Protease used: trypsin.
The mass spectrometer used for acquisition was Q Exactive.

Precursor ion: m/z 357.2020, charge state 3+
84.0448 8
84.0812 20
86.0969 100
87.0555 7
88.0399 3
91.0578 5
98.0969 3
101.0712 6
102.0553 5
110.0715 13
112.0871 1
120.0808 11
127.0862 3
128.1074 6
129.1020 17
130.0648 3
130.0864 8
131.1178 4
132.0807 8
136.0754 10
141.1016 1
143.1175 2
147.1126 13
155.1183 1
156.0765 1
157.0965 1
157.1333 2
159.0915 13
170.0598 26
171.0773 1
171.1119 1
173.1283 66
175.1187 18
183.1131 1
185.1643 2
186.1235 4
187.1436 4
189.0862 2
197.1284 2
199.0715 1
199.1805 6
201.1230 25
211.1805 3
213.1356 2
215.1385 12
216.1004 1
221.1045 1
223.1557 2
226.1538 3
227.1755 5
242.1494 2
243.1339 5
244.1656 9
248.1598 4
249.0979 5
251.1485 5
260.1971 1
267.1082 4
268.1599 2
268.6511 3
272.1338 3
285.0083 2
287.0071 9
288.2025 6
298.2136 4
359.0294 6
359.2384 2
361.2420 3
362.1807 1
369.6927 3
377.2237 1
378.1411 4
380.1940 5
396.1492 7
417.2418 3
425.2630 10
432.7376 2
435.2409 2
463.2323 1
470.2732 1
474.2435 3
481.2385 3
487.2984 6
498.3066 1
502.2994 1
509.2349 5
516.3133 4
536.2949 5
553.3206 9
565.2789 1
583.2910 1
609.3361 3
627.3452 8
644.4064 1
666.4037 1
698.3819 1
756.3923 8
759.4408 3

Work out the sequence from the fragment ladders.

Since the precursor at m/z 357.2020 has charge 3+, its neutral mass is 1068.584 Da.

Start at 19.018 (water plus a proton) and follow the y series from the C-terminus:
y1 147.1126: +128.0948 = K
y2 248.1598: +101.0472 = T
y3 361.2420: +113.0822 = L/I
y4 498.3066: +137.0646 = H
y5 627.3452: +129.0386 = E
y6 756.3923: +129.0471 = E
What remains between the final y ion and the whole peptide (MH+)? 313.20 = a gap, not read here

These steps get as far as [313.20 Da]EEHLTK, leaving the gaps open. Mass does not tell L from I, so L stands for either.

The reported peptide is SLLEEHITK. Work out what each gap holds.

Gap 313.20 -> SLL (313.200)
Total: 1068.582 Da calculated, 1068.584 Da from the precursor.

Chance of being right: 0.99
Peak labels:
84.0448,immonium E-H2O
84.0812,immonium K-NH3
86.0969,immonium L/I
102.0553,immonium E
110.0715,immonium H
129.1020,y_1-H2O
130.0864,y_1-NH3
147.1126,y_1
173.1283,a_2
183.1131,b_2-H2O
187.1436,int IT-CO
197.1284,int IT-H2O
199.1805,int LL-CO
201.1230,b_2
215.1385,int IT
223.1557,int HI-CO
227.1755,int LL
243.1339,int LE
248.1598,y_2
249.0979,int EH-H2O
251.1485,int HI
267.1082,int EH
361.2420,y_3
362.1807,int EHI-H2O
369.6927,y_6-H2O++
378.1411,int EEH-H2O
380.1940,int EHI
396.1492,int EEH
435.2409,y_7++
481.2385,int EHIT
498.3066,y_4
509.2349,int LEEH
609.3361,y_5-H2O
627.3452,y_5
756.3923,y_6